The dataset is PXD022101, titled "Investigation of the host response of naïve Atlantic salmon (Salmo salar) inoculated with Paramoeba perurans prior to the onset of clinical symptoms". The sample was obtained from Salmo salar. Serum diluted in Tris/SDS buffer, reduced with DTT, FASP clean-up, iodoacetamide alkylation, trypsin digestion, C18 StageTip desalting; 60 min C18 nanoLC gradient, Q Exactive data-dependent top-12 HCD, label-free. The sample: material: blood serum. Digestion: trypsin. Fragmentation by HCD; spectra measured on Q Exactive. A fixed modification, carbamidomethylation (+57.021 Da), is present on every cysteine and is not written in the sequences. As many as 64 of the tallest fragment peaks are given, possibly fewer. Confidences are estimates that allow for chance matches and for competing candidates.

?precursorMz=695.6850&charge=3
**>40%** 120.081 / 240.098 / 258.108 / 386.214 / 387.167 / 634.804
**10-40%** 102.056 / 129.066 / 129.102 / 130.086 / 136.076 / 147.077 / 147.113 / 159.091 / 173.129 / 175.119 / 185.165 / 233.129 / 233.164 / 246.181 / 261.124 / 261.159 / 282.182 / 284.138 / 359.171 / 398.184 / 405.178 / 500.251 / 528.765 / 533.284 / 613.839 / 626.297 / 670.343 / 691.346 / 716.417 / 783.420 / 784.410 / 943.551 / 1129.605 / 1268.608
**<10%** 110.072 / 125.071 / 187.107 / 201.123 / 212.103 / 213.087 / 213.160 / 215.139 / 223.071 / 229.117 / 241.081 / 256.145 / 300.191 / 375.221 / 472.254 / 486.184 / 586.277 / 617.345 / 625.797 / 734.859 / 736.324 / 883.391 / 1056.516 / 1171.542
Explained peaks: 175.119 y(1) +R, 386.214 y(3) +PN, 533.284 y(4) +F, 670.343 y(5) +H, 783.420 y(6) +I, 500.251 y(8)(2+) +SE, 1056.516 y(9) +G, 528.765 y(9)(2+), 1171.542 y(10) +D, 586.277 y(10)(2+), 1268.608 y(11) +P, 634.804 y(11)(2+), 691.346 y(12)(2+) +L, 734.859 y(13)(2+) +S, 784.410 y(14)(2+) +V, 258.108 b(2) +EQ, 405.178 b(3) +F, 625.797 y(11)-H2O(2+), 626.297 y(11)-NH3(2+), 240.098 b(2)-H2O, 241.081 b(2)-NH3, 387.167 b(3)-H2O, 102.056 a(1), 173.129 SL-CO internal, 185.165 LV-CO internal, 187.107 VS internal, 201.123 SL internal, 212.103 PN internal, 213.087 PD internal, 213.160 LV internal, 233.164 FL-CO internal, 261.159 FL internal, 282.182 LVS-H2O internal, 300.191 LVS internal, 359.171 FPN internal, 486.184 PDGSE internal, 110.072 imm(H), 120.081 imm(F)
Peptide call: EQFLVSLPDGSEIHFPNR - firm
Calculated monoisotopic mass: 2084.0327 Da
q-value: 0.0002
Source protein: Galectin (LEG, B9EM33)
Protein positions: 94-111
Another precursor seems to contribute: YPWNIVEIEVK, charge 2, m/z 695.37; its peaks: 147.113 y(1), 246.181 y(2), 261.124 b(2), 375.221 y(3), 617.345 y(5), 716.417 y(6), 943.551 y(8)